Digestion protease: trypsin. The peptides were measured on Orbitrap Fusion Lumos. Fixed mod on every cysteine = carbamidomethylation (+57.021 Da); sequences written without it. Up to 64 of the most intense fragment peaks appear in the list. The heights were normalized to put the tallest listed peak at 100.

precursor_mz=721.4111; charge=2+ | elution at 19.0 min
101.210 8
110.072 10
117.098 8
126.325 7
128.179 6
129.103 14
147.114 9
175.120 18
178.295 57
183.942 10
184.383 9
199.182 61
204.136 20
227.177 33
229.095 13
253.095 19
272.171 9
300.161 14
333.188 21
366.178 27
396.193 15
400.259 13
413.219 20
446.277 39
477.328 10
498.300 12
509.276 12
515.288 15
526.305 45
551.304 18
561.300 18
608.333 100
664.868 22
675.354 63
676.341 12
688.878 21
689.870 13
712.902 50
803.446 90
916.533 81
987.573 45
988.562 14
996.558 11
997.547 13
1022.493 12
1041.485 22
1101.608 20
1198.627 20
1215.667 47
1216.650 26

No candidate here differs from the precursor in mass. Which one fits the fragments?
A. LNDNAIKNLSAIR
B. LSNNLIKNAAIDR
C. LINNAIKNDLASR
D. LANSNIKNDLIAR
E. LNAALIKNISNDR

C, which is LINNAIKNDLASR. Per candidate, the matched b and y ions number 4 for A, 2 for B, 16 for C, 2 for D and 2 for E.

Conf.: secure
Ions assigned:
175.120	y1
199.182	a2
227.177	b2
229.095	int(NN)
333.188	y3
413.219	int(INNA)
446.277	y4
509.276	b5-NH3
526.305	b5
551.304	y10(2+)
561.300	y5
608.333	y11(2+)
664.868	y12(2+)
675.354	y6
712.902	prec-NH3(2+)
803.446	y7
916.533	y8
987.573	y9
996.558	b9
1101.608	y10
1198.627	y11-NH3
1215.667	y11